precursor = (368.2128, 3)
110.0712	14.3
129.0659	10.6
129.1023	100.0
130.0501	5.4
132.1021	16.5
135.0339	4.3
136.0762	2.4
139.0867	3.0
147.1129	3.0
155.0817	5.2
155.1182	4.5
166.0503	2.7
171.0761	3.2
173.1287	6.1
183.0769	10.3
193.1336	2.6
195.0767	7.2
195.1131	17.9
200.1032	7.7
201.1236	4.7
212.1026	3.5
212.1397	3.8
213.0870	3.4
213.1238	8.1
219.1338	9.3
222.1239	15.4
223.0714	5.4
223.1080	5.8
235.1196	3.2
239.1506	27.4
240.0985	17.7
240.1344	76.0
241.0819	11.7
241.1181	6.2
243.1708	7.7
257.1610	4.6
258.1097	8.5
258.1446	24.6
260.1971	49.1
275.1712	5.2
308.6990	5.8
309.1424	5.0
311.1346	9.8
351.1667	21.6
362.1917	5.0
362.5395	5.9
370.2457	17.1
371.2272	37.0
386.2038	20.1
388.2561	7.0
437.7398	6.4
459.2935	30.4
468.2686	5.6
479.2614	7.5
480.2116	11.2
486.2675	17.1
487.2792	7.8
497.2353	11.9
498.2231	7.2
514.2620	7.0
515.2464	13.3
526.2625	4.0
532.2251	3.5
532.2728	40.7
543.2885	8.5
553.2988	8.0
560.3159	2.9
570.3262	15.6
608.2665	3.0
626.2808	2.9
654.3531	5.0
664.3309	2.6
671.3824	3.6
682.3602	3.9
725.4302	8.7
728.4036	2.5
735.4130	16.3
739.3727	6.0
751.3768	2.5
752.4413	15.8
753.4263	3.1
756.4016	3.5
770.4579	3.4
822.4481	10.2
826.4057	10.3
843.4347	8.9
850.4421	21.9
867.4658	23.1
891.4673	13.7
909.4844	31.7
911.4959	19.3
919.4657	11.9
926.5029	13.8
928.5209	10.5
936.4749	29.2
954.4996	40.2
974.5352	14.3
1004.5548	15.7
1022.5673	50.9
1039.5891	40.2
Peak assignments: 132.1021 is y1, 193.1336 is b3++, 239.1506 is b2-H2O, 240.1344 is b2-NH3, 243.1708 is y2-NH3, 257.1610 is b2, 260.1971 is y2, 362.5395 is prec-NH3+++, 386.2038 is int KQE, 486.2675 is b8++, 514.2620 is int QKQE, 728.4036 is a6, 739.3727 is b6-NH3, 756.4016 is b6, 826.4057 is b7-NH3, 843.4347 is b7, 954.4996 is b8-NH3, 974.5352 is y8
First choice: KQKQENSKL (very likely)
Mods: none | Calculated mass: 1101.6142 Da | Error: +2.1 ppm | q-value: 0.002 | From protein: Serine/threonine-protein kinase Nek10 (NEK10, Q6ZWH5) | Residues: 678-686 | Observed mass: 1101.617 Da | Residues the ladder does not order: Q4-N6

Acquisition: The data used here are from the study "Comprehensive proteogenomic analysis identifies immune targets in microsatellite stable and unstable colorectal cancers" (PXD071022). Species: Homo sapiens. Conditions of this sample: material: primary tumor tissue (large intestine); clinical group: colorectal adenocarcinoma; extract: HLA class I peptides (W6/32 immunoprecipitation). Data were acquired on peptides that had not been treated with a protease. The experiment used Orbitrap Ascend as its mass spectrometer.